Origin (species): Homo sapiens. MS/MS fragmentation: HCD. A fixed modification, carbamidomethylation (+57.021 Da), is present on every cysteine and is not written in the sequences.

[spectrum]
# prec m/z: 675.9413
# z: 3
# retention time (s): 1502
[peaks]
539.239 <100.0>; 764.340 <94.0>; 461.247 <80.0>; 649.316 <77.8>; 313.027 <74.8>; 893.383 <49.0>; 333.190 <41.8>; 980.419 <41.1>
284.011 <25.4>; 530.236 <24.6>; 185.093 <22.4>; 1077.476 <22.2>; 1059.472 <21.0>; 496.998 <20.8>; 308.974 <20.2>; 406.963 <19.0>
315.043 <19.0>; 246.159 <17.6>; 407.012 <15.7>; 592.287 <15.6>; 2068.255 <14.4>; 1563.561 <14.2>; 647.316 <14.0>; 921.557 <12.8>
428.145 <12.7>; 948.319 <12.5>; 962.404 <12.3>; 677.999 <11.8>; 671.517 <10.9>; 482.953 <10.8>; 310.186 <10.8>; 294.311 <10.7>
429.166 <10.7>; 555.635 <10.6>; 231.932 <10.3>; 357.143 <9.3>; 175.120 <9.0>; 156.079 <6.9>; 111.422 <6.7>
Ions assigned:
y1 +R: 175.120
y2 +A: 246.159
y3 +S: 333.190
y4 +Q: 461.247
y5 +M: 592.287
y6 +G: 649.316
y7 +D: 764.340
y8 +E: 893.383
y9 +S: 980.419
y10 +P: 1077.476
y10^2+: 539.239
y9-H2O: 962.404
y10-H2O: 1059.472
y10-H2O^2+: 530.236
b5-H2O: 428.145
int. SP: 185.093
int. PSED: 429.166
First choice: GGSDEEETGSPSEDGMQSAR 99%
Formula: C76H120N24O39S
Theoretical neutral mass: 2024.7865 Da
Error: +7.7 ppm
Matched intensity: 64%
Source protein: Periodic tryptophan protein 1 homolog (PWP1, Q13610)
Organism: Homo sapiens
Measured neutral mass: 2024.802 Da
Order taken from the database: G1-S10